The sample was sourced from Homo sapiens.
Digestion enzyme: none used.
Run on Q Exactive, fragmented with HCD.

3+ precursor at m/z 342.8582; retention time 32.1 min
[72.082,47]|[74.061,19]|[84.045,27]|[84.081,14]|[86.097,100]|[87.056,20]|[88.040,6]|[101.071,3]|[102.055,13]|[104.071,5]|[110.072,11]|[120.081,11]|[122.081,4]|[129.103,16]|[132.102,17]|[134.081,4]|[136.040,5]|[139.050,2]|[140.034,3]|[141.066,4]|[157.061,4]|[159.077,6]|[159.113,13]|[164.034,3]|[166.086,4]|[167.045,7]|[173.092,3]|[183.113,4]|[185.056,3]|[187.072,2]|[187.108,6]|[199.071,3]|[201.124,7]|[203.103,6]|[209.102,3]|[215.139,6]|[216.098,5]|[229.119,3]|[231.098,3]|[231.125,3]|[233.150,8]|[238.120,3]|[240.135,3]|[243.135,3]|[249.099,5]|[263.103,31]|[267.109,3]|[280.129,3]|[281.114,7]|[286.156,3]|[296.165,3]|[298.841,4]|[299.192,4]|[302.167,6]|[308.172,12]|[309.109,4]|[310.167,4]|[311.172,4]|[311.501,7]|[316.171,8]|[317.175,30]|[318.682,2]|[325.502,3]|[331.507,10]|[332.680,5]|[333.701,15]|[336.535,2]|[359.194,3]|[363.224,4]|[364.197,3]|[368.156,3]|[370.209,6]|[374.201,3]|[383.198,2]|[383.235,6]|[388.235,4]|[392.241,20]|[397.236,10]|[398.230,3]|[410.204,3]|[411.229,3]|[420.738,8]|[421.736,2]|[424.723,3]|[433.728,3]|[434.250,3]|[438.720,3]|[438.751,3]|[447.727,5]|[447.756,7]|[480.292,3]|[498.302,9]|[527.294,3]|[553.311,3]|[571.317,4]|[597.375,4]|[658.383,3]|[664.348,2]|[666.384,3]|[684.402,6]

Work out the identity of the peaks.
132.10 is y1 +L, 233.15 is y2 +T, 370.21 is y3 +H, 498.30 is y4 +K, 597.38 is y5 +V, 299.19 is y5++, 684.40 is y6 +S, 392.24 is y7++ +V, 215.14 is y2-H2O, 480.29 is y4-H2O, 666.38 is y6-H2O, 333.70 is y6-H2O++, 383.24 is y7-H2O++, 447.76 is y8-H2O++, 87.06 is a1, 216.10 is a2, 72.08 is immonium V, 74.06 is immonium T, 84.05 is immonium E-H2O, 84.08 is immonium K-NH3, 86.10 is immonium L/I, 102.06 is immonium E, 110.07 is immonium H

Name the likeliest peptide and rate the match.
NEVSVKHTL
How sure: high, 99%
Close rivals: none in contention

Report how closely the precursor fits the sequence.
Calculated m/z 342.8575 implies an error of +2.2 ppm.

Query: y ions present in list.
y1, y2, y3, y4, y5, y6 and y7.

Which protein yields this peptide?
BBSome complex member BBS7 (BBS7, Q8IWZ6), residues 598 to 606.